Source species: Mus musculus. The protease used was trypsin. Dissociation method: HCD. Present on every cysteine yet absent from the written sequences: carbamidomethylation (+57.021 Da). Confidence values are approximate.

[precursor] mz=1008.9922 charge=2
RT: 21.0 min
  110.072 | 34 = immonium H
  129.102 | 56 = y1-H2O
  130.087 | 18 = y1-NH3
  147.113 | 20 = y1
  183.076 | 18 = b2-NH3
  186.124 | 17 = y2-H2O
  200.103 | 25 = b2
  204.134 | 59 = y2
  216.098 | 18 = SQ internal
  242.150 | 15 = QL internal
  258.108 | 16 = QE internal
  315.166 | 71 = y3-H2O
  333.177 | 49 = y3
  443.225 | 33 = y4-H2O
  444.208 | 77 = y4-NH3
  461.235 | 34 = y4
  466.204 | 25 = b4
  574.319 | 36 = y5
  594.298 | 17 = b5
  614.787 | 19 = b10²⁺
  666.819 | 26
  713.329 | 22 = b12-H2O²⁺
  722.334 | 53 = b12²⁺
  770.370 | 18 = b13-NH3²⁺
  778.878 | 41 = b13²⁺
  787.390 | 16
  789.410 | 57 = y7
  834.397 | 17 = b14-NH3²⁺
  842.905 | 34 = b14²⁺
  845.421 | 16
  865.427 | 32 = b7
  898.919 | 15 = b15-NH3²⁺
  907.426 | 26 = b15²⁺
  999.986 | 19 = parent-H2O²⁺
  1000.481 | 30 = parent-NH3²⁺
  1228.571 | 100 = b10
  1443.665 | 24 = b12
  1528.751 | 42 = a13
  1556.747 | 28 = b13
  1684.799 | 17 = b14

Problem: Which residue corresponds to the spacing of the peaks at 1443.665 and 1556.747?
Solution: Observed 113.082, residue mass 113.084, matched to leucine or isoleucine (L/I).

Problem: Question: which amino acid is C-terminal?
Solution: Lysine (K).

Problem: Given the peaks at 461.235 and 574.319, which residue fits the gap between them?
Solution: The residue matching the gap of 113.084 is leucine or isoleucine (L/I), residue mass 113.084.

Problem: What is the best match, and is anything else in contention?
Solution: AQEHKRDFTDSQLQEGK
Probability: 0.99

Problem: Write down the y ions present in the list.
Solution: y1, y2, y3, y4, y5 and y7.

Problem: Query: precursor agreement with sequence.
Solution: Theoretical m/z 1008.9903; mass error +1.9 ppm.

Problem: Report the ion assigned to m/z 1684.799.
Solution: m/z 1684.799 is due to b14, that is, the first 14 residues (AQEHKRDFTDSQLQ), charge 1+.